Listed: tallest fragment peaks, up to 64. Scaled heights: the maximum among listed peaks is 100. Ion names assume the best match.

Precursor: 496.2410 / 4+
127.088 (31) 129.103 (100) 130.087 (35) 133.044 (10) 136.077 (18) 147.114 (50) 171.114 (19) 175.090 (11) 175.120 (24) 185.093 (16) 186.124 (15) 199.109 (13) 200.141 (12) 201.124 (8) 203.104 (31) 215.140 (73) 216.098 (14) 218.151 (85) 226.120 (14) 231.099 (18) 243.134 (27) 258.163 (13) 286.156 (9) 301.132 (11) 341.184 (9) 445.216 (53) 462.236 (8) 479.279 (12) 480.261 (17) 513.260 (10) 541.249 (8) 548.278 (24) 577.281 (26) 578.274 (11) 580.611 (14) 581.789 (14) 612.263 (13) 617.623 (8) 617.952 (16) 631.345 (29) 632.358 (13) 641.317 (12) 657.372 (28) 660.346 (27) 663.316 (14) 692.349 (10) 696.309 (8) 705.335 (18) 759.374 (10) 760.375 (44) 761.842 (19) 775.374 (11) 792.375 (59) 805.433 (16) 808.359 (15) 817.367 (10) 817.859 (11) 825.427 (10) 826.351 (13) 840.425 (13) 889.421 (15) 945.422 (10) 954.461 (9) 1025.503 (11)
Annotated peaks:
mz,ion
129.103,y1-H2O+
218.151,y2+
215.140,a2+
147.114,y1+
130.087,y1-NH3+
631.345,y6+
243.134,b2+
136.077,immonium Y
663.316,y12++
580.611,y16+++
581.789,y11++
200.141,y2-H2O+
1025.503,y10+
775.374,y14-H2O++
513.260,y10++
825.427,y8+
954.461,y9+
201.124,y2-NH3+
696.309,b13-NH3++
Proposed sequence: LEGDNKYHAEGHGLQDAK (99%)
Modifications: none
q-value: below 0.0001
Observed mass: 1980.935 Da
Residues the ladder does not order: L1-E2, G3-K6, G11-H12, G13-D16

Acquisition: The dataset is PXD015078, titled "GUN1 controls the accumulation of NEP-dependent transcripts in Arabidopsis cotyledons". Taxonomy: Arabidopsis thaliana. Conditions of this sample: strain: Col-0; genotype: wild type; material: seedlings (cotyledons); treatment: lincomycin; time: 6 days after sowing; extract: soluble protein fraction. The digest was prepared with trypsin. Measured on Q Exactive.